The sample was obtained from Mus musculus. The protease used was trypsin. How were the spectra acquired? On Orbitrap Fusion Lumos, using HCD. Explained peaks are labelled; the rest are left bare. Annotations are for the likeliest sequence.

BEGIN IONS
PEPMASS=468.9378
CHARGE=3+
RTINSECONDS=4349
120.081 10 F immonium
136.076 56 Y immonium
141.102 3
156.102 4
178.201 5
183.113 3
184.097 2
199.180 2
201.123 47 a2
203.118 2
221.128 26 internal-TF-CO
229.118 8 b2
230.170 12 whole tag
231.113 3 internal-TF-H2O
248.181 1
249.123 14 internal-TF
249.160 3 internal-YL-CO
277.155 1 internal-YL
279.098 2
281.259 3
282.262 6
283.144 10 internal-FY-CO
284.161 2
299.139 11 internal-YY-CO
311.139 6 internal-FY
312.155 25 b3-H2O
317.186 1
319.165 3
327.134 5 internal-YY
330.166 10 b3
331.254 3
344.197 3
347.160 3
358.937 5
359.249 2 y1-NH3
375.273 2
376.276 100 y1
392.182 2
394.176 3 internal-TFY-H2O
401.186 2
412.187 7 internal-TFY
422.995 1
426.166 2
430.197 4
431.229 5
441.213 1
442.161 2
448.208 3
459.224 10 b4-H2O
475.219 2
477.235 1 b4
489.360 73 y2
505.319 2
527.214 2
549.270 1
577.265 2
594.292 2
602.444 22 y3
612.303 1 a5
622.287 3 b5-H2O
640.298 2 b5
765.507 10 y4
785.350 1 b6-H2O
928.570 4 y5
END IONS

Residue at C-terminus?
It is lysine (K).

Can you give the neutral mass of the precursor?
Applying (m/z − 1.00728) × 3 yields 1403.792 Da.

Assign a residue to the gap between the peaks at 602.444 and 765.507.
The observed gap, 163.063, agrees with the residue mass of tyrosine (Y), 163.063.

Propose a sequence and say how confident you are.
DLTFYYLIK(tmt) 0.99

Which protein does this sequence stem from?
Pregnancy zone protein (Pzp, Q61838), residues 491 to 499.

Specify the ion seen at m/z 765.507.
Assignment for m/z 765.507: y4, i.e. the last 4 residues (YLIK), charge 1+.